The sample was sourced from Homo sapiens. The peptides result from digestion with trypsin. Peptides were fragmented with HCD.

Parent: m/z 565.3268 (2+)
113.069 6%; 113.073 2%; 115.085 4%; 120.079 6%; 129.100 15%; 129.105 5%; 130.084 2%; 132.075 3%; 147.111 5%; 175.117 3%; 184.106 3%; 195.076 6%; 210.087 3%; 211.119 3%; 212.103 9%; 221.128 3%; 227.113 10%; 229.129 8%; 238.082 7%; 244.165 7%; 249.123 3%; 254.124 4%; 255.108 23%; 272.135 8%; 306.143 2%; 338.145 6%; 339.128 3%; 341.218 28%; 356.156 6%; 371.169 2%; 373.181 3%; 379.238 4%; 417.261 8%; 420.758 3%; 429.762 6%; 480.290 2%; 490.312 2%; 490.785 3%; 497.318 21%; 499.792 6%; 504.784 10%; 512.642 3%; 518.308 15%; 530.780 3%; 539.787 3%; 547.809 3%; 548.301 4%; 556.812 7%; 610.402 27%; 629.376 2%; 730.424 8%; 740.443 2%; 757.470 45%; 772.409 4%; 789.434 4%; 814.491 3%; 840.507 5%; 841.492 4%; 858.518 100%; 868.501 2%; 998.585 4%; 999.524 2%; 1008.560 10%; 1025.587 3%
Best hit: NR[Deamidated]TFLRPPK
Confidence in the match: 0.55
Other candidates: N[Deamidated]RTFLRPPK [0.45]
Annotation under the best match:
120.079 imm F
129.100 y1-H2O
130.084 y1-NH3
147.111 y1
221.128 int(TF-CO)
244.165 y2
249.123 int(TF)
254.124 b2-H2O
255.108 b2-NH3
272.135 b2
341.218 y3
356.156 b3-NH3
373.181 b3
379.238 y6++
417.261 int(FLR)
420.758 y7-H2O++
429.762 y7++
480.290 y4-NH3
497.318 y4
499.792 y8-NH3++
518.308 int(TFLR)
556.812 precursor-NH3++
610.402 y5
740.443 y6-NH3
757.470 y6
772.409 b6-NH3
789.434 b6
840.507 y7-H2O
841.492 y7-NH3
858.518 y7